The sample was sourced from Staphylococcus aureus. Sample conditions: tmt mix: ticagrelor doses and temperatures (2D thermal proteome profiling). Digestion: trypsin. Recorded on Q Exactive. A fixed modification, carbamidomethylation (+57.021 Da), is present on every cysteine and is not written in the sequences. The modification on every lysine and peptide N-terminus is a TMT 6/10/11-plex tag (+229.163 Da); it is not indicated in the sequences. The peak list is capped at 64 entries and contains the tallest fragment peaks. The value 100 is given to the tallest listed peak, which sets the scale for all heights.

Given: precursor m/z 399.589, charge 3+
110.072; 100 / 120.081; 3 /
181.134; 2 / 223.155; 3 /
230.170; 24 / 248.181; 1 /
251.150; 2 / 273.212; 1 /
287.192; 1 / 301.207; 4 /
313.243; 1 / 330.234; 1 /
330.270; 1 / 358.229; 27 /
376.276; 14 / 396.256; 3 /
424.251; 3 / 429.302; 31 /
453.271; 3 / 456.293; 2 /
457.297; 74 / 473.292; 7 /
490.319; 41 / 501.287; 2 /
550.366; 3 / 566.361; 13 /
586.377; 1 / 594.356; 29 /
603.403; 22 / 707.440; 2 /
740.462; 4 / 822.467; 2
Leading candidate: AGVHLNK
Confidence in the match: secure
Mods: only the fixed ones | Theoretical neutral mass: 1195.7443 Da | Explained intensity: 94% | Cleavages seen: 6 of 6 | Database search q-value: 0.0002 | Precursor neutral mass: 1195.745 Da | Stretches of unproven order: none
Fragment assignments: 110.072: immonium H | 223.155: internal HL-CO | 230.170: cleaved tag | 251.150: internal HL | 273.212: a1 | 301.207: b1 | 330.234: a2 | 358.229: b2 | 376.276: y1 | 429.302: a3 | 457.297: b3 | 473.292: y2-NH3 | 490.319: y2 | 566.361: a4 | 586.377: y3-NH3 | 594.356: b4 | 603.403: y3 | 707.440: b5 | 740.462: y4